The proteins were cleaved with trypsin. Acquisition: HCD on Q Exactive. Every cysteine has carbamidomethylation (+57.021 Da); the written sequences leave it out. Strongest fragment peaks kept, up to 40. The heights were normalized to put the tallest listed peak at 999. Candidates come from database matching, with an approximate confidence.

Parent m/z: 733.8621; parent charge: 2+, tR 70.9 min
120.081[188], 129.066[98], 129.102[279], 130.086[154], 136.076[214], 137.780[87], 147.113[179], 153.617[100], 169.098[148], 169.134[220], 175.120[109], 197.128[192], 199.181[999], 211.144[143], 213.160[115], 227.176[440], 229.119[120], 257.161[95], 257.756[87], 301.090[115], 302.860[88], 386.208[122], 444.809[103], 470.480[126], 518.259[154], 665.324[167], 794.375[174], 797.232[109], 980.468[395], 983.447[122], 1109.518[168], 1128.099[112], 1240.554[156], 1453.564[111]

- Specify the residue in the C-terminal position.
  Lysine, written K.

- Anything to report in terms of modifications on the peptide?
  No modification to report.

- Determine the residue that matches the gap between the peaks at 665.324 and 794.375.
  Observed difference: 129.051. Matching residue: glutamate (E). Residue mass: 129.043.

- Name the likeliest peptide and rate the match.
  1. IIMESVEFNEQK, 99%

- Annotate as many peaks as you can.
  * 199.18 = a2
* 227.18 = b2
* 980.47 = y8
* 129.10 = y1-H2O
* 120.08 = Imm-F
* 147.11 = y1
* 794.38 = y6
* 1109.52 = y9
* 665.32 = y5
* 1240.55 = y10
* 130.09 = y1-NH3
* 518.26 = y4
* 386.21 = y3-H2O
* 229.12 = VE internal
* 257.16 = y2-H2O

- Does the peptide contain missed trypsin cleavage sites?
  No site was missed.

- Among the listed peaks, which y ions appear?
  y1, y4, y5, y6, y8, y9 and y10.

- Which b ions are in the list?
  b2.